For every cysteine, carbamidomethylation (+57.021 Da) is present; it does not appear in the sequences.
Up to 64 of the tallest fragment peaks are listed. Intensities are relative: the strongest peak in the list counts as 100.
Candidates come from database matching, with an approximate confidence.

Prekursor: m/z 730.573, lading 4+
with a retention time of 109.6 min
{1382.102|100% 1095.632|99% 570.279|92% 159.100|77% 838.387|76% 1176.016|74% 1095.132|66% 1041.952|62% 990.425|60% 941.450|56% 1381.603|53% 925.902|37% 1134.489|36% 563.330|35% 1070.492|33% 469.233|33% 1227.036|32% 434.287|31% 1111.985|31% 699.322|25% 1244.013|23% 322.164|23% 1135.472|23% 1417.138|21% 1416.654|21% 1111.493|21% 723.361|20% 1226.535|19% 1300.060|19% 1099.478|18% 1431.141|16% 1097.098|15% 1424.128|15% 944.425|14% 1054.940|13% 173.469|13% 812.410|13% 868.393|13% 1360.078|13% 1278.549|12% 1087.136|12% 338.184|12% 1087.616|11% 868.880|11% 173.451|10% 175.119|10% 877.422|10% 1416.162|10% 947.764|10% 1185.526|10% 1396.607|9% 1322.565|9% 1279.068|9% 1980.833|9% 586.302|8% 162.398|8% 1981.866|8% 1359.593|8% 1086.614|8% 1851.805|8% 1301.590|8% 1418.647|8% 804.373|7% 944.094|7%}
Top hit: IFRECDHSQTDSLEDEEIETFYR
Probability: 0.99
Modifications: only the fixed ones
Molecular formula: C124H183N33O47S
Backbone bonds with an ion: 13 of 22
Source protein: 1-phosphatidylinositol 4,5-bisphosphate phosphodiesterase delta-1 (Plcd1, Q8R3B1)
Location: 184-206
Protein's organism: Mus musculus
Neutral mass: 2918.263 Da
Order not shown by the fragments: I1-R3, H7-E14
Fragment assignments:
mz,ion
175.119,y1 +R
338.184,y2 +Y
586.302,y4 +TF
159.100,z1 +R
322.164,z2 +Y
469.233,z3 +F
570.279,z4 +T
699.322,z5 +E
812.410,z6 +I
941.450,z7 +E
1070.492,z8 +E
1185.526,z9 +D
1041.952,z17^2
1099.478,z18^2 +D
1244.013,z20^2 +EC
434.287,c3 +IFR
563.330,c4 +E
723.361,c5 +C
838.387,c6 +D
868.393,c14^2
925.902,c15^2 +D
990.425,c16^2 +E
1054.940,c17^2 +E
1111.493,c18^2 +I
1176.016,c19^2 +E
1226.535,c20^2 +T
1300.060,c21^2 +F
1381.603,c22^2 +Y
1111.985,c18^2+i
1227.036,c20^2+i
1382.102,c22^2+i

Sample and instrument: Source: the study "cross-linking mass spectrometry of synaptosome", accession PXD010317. Derived from Mus musculus. Sample details: run type: fraction series; strain: C57BL/6; material: hippocampus; extract: synaptosome fraction; treatment: DSSO cross-linking; fraction: SCX fraction 19. Enzyme used for proteolysis: trypsin. Run on LTQ Orbitrap Elite, fragmented with ETD.